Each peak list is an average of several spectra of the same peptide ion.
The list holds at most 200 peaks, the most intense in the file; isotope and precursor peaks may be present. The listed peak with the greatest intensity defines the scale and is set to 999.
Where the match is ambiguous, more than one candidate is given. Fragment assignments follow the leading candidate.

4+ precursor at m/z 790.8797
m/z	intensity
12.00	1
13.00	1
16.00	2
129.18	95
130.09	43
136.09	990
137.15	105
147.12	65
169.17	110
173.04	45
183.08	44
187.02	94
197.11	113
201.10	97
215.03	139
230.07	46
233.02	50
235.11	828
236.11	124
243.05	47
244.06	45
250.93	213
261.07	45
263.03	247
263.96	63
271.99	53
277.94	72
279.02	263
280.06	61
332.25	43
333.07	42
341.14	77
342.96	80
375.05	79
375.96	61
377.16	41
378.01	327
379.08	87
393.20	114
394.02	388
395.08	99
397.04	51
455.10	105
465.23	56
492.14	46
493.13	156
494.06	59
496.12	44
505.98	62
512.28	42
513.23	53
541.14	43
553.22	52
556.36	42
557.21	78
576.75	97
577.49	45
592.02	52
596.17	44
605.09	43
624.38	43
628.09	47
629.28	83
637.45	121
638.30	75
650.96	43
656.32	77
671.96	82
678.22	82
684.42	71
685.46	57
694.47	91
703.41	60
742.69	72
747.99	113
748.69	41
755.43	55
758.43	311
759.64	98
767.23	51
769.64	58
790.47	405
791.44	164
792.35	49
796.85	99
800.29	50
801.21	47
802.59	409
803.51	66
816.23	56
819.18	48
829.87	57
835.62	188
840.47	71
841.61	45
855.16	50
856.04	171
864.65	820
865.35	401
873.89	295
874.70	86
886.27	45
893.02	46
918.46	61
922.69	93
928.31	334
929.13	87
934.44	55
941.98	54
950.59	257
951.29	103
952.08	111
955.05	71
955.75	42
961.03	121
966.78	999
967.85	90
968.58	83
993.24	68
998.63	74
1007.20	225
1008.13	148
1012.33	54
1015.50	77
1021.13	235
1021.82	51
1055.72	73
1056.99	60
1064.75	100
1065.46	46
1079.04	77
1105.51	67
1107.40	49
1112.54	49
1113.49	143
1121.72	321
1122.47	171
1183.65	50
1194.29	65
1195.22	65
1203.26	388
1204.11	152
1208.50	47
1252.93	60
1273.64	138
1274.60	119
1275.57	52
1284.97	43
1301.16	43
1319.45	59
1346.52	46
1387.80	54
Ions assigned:
y1: 147.12
y2: 261.07
y4: 375.05
y7: 684.42
y7^2: 342.96
y8: 840.47
y9: 968.58
y10: 1105.51
y12: 1273.64
y12^2: 637.45
y13: 1387.80
y13^2: 694.47
y14^2: 758.43
y16^2: 864.65
y16^3: 576.75
y19^2: 1007.20
y19^3: 671.96
y20^2: 1064.75
y21^2: 1121.72
y22^2: 1203.26
y26^3: 966.78
b2: 263.03
b3: 378.01
b4: 541.14
b5: 656.32
b6: 755.43
b7: 918.46
y1-H2O: 129.18
a2: 235.11
y18^2 or y9-H2O: 950.59
imm. Y: 136.09
b3 13C: 379.08
y8 13C: 841.61
y12 13C: 1274.60
Proposed sequence: VYDYDVYN[Deamidated]DLGDPDKNPAHQRPVLGGNK - secure
Theoretical neutral mass: 3159.4898 Da
Share of listed intensity explained: 42%
Cleavages seen: 19 of 27
Order not fixed by the main ion series: V1-Y2, L10-D12, P13-D14, P17-A18, P22-L24

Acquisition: The sample was taken from Zea mays. Fragmentation method: HCD. Low-resolution MS/MS; allow 0.5 m/z on fragment masses.